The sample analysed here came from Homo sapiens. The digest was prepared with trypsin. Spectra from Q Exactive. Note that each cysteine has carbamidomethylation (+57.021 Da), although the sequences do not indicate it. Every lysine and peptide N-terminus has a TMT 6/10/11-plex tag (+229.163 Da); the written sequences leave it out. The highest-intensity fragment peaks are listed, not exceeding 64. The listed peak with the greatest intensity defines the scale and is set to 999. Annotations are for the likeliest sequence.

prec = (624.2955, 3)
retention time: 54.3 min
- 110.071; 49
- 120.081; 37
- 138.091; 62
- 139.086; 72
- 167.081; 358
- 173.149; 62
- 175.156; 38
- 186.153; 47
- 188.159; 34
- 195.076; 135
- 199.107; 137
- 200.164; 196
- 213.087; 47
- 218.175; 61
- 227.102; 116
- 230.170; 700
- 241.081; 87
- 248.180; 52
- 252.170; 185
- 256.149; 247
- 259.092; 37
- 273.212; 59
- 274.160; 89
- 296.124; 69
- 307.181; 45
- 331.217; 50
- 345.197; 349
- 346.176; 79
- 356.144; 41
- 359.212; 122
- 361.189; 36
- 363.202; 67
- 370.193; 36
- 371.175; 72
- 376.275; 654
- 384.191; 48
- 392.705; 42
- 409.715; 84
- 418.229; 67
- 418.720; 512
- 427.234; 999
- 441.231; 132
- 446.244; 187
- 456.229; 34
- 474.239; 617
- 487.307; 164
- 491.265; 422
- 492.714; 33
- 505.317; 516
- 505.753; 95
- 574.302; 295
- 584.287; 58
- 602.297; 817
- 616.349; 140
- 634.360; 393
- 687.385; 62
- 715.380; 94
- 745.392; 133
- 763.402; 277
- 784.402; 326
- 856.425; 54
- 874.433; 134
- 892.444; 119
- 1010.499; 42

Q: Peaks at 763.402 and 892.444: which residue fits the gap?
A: Observed 129.042, residue mass 129.043, matched to glutamate (E).

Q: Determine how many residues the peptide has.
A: 11 amino acid residues.

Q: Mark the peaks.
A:
376.275	y1 +K
505.317	y2 +E
634.360	y3 +E
763.402	y4 +E
892.444	y5 +E
345.197	b1 +D
474.239	b2 +E
602.297	b3 +Q
715.380	b4 +L
487.307	y2-18
616.349	y3-18
745.392	y4-18
874.433	y5-18
456.229	b2-18
584.287	b3-18
784.402	b5-98
1010.499	b7-98
446.244	a2
574.302	a3
687.385	a4
199.107	int PE-28
227.102	int PE
241.081	int EE-18
259.092	int EE
356.144	int PEE
230.170	whole tag

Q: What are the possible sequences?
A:
  DEQLS[+79.9663]PEEEEK	confident

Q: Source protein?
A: Fos-related antigen 2 (FOSL2, P15408), residues 116 to 126.

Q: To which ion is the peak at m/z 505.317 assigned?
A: That's y2 at m/z 505.317, in other words the last 2 residues (EK), charge 1+.

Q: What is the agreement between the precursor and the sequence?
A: The deviation from the calculated m/z of 624.2956 is -0.2 ppm.

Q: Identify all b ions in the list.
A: b1, b2, b3 and b4.